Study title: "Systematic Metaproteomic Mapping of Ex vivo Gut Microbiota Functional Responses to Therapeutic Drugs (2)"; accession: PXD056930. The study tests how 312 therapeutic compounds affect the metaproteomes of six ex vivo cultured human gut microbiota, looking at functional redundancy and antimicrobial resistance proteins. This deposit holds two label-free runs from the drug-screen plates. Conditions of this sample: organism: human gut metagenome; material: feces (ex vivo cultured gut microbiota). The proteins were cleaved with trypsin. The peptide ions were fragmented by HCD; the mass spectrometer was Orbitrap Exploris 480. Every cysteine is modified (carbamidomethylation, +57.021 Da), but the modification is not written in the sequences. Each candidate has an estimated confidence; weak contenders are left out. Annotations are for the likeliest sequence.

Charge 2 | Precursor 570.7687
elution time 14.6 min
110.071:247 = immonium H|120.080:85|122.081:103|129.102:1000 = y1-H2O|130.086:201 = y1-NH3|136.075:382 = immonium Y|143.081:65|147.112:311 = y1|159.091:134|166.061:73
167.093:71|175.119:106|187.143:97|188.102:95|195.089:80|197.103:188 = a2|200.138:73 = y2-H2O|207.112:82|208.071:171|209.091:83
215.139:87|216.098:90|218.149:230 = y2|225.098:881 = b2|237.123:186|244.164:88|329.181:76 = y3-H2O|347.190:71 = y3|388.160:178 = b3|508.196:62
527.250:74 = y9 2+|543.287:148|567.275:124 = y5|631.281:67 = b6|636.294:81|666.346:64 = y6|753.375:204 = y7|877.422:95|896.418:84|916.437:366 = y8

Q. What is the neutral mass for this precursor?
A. Take the m/z, subtract 1.00728, multiply what remains by 2, and you get 1139.523 Da.

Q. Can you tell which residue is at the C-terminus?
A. K, that is, lysine.

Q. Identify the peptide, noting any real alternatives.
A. SHYSVGYEAK (prob. 0.99)

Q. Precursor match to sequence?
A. Calculated m/z: 570.7696; error: -1.7 ppm.